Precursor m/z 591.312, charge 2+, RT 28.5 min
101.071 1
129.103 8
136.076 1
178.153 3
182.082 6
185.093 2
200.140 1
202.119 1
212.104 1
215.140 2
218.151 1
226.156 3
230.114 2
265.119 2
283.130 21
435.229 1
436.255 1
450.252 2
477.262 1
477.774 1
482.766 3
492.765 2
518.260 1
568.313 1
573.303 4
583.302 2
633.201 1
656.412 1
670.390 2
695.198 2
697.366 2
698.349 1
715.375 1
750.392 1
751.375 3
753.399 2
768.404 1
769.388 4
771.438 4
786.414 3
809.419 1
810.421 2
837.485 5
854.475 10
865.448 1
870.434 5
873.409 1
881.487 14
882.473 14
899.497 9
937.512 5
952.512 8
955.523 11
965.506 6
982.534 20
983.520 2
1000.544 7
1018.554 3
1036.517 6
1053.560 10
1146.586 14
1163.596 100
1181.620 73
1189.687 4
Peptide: QTDNKKAITY, 0.99
Calculated mass: 1180.6088 Da
Intensity explained: 49%
Bonds covered: 7 of 9
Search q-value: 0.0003
Protein: Tetratricopeptide repeat protein 19, mitochondrial (TTC19, Q6DKK2)
Protein's organism: Homo sapiens
Measured neutral mass: 1180.609 Da
Order taken from the database: N4-K6
Peak labels:
a1: 101.071
immonium Y: 136.076
y1: 182.082
a2: 202.119
b2-18: 212.104
b2: 230.114
y2-18: 265.119
y2: 283.130
b8^2: 450.252
b6-18: 697.366
b6-17: 698.349
b6: 715.375
b7-18: 768.404
b7-17: 769.388
b7: 786.414
y7: 837.485
b8-18: 881.487
b8-17: 882.473
b8: 899.497
y8: 952.512
b9-18: 982.534
b9-17: 983.520
b9: 1000.544
y9: 1053.560
p: 1181.620

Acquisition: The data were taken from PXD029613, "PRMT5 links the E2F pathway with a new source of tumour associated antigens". organism=Homo sapiens. Prep note: protease digestion skipped. Data were collected on Orbitrap Fusion Lumos.